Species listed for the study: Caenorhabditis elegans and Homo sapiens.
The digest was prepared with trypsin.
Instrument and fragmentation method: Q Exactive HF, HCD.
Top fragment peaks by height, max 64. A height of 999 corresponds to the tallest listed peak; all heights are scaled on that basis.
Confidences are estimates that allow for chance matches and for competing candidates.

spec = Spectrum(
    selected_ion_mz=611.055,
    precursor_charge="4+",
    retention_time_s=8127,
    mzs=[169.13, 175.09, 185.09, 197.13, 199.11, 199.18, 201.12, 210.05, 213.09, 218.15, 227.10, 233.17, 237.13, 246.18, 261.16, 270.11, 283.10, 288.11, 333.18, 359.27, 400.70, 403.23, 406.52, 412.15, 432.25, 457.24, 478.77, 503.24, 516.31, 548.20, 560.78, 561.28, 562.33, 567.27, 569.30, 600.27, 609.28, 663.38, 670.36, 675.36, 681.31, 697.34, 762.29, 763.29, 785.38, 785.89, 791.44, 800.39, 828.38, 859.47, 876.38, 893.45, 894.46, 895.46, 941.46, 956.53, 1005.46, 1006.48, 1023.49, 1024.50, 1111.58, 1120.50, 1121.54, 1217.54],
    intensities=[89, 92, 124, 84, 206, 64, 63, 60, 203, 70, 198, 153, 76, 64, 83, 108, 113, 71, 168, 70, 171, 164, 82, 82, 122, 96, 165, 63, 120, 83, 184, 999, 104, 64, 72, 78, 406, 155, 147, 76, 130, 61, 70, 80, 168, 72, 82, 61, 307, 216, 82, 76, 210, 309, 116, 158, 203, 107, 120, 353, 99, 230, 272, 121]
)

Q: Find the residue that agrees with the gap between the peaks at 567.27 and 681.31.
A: A difference of 114.04 is observed; it matches asparagine (N), residue mass 114.04.

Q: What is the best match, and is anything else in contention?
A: MANIHNFILGLPDGYDTHVGEK (near certain, 99%)

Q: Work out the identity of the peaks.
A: 175.09 [a2], 270.11 [internal-PDG], 333.18 [y3], 406.52 [y11^3], 432.25 [y4], 503.24 [y9^2], 548.20 [internal-PDGYD], 567.27 [b5], 569.30 [y5], 600.27 [y11-H2O^2], 609.28 [y11^2], 670.36 [y6], 681.31 [b6], 785.38 [y7], 800.39 [a7], 828.38 [b7], 941.46 [b8], 1005.46 [y9], 1111.58 [b10], 1120.50 [y10], 1217.54 [y11]

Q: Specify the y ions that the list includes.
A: y3, y4, y5, y6, y7, y9, y10 and y11.